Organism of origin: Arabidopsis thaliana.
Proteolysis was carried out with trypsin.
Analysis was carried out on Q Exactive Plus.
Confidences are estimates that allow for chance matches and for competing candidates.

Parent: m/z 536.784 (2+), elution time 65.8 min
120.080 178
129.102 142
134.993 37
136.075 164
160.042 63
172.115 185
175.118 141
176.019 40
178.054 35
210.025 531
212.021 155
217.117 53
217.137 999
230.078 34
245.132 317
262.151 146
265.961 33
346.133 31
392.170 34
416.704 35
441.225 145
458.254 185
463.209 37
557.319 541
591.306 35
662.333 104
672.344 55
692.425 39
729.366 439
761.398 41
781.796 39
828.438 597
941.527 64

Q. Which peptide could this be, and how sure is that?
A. MLVGDVPWR (prob. 0.99)

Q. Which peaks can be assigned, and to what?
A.
175.118 y1+
458.254 y3+
557.319 y4+
672.344 y5+
729.366 y6+
828.438 y7+
941.527 y8+
245.132 b2+
441.225 y3-NH3+
217.137 a2+

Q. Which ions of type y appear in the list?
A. y1, y3, y4, y5, y6, y7 and y8.

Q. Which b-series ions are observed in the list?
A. b2.